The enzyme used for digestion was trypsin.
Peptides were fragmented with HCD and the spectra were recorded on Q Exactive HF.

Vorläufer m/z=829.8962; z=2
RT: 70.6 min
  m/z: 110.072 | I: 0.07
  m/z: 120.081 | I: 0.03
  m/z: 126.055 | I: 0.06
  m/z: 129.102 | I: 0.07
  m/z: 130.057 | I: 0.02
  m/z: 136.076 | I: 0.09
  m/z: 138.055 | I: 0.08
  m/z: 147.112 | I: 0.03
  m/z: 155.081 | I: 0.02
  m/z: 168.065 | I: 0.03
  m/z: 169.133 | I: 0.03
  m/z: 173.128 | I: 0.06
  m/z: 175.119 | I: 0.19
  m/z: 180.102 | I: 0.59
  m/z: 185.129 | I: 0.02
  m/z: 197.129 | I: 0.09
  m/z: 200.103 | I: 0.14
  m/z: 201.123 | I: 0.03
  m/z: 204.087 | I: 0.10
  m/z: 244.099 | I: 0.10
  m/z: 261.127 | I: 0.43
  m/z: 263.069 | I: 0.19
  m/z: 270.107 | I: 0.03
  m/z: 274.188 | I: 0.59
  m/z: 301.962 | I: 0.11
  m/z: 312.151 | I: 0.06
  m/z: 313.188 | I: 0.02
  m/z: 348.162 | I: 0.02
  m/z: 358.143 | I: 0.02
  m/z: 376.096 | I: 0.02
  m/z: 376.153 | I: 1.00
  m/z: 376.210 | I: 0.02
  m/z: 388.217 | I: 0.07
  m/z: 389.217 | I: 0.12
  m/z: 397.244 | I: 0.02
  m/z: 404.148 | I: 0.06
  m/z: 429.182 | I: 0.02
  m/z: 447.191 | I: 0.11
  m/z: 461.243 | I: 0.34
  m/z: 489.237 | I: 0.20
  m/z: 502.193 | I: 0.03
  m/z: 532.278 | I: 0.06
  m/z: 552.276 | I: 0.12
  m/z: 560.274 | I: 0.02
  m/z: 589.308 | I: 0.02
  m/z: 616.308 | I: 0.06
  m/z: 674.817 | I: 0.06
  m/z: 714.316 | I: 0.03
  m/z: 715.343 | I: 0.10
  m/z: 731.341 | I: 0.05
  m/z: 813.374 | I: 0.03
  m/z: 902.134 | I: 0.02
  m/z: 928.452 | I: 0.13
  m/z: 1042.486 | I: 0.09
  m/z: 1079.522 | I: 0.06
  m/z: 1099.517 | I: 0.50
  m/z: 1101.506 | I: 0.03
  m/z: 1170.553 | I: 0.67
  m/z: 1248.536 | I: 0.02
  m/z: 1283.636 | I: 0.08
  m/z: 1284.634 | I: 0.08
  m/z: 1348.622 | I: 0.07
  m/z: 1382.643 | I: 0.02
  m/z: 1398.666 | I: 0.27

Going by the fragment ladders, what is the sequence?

Precursor record: m/z 829.8962 | charge 2+ | neutral mass 1657.778 Da.

y ions read from the C-terminal end; the starting point is water plus a proton (19.018):
y1 175.119: +156.101 = R
y2 274.188: +99.069 = V
y3 389.217: +115.029 = D
y4 552.276: +163.059 = Y
y5 715.343: +163.067 = Y
y7 928.452: +213.109 = maybe G + R, or N + V; order not shown
y8 1042.486: +114.034 = N
y9 1099.517: +57.031 = G
y10 1170.553: +71.036 = A
y11 1283.636: +113.083 = L/I
y12 1398.666: +115.030 = D
Final y -> MH+: 260.12 = maybe L/I + M(+15.99), or P + Y; order not shown

b ladder, read from the N-terminal end, beginning with a proton (1.007):
b2 261.127: +260.120 = maybe L/I + M(+15.99), or P + Y; order not shown
b3 376.153: +115.026 = D
b4 489.237: +113.084 = L/I
b5 560.274: +71.037 = A
b7 731.341: +171.067 = maybe G + N; order not shown

What the steps support is (260.120 Da)DLAGN(213.109 Da)YYDVR; they leave the rest open. Any L could be I.

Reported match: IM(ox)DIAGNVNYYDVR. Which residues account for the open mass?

Gap 260.120 -> IM(ox) (260.119)
Gap 213.109 -> VN (213.111)
Peptide mass: 1657.777 Da (calculated).

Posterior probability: 99%
Annotated peaks: 136.08 imm Y | 175.12 y1+ | 185.13 internal IA | 197.13 b2-CH4SO+ | 261.13 b2+ | 263.07 internal M(ox)D | 274.19 y2+ | 348.16 a3+ | 358.14 b3-H2O+ | 376.15 b3+ | 389.22 y3+ | 447.19 internal M(ox)DIA | 461.24 a4+ | 489.24 b4+ | 532.28 a5+ | 552.28 y4+ | 560.27 b5+ | 714.32 b7-NH3+ | 715.34 y5+ | 731.34 b7+ | 813.37 b8-NH3+ | 928.45 y7+ | 1042.49 y8+ | 1099.52 y9+ | 1170.55 y10+ | 1283.64 y11+ | 1284.63 y11+ M+1 | 1398.67 y12+